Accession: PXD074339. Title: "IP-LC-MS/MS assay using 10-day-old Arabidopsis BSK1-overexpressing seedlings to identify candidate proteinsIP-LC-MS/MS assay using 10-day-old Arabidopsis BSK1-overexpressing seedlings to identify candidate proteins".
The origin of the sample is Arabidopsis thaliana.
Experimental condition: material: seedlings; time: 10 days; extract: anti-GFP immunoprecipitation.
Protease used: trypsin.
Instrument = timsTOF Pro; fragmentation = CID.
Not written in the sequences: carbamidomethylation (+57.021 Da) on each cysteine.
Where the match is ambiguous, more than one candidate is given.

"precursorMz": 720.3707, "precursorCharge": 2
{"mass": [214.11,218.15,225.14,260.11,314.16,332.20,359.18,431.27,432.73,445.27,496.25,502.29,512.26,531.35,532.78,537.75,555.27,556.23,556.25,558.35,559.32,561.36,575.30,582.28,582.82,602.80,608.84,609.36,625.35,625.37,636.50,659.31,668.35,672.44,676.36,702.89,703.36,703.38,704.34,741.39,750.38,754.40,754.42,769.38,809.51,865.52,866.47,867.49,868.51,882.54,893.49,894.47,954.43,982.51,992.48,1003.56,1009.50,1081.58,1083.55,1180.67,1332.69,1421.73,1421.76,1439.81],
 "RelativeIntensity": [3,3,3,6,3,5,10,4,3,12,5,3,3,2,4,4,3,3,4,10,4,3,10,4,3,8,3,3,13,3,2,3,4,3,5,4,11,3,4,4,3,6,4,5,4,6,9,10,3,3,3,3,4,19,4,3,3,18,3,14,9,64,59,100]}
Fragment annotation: 218.15 is y2+ | 332.20 is y3+ | 431.27 is y4+ | 625.35 is y6+ | 754.40 is y7+ | 867.49 is y8+ | 982.51 is y9+ | 1081.58 is y10+ | 1180.67 is y11+ | 260.11 is b2+ | 359.18 is b3+ | 1009.50 is b9+ | 532.78 is y10-NH3++ | 555.27 is b5-H2O+ | 556.25 is b5-NH3+ | 668.35 is b6-H2O+ | 992.48 is b9-NH3+ | 496.25 is b9-H2O++ | 602.80 is b11-H2O++ | 1332.69 is b12-H2O+
What it could be:
1) QMVVDIEGHVNKA (confidence 99%)
Calculated mass: 1438.7238 Da
Precursor error: +2.1 ppm
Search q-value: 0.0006
Neutral mass: 1438.727 Da
Order not fixed by the main ion series: Q1-M2, G8-H9, K12-A13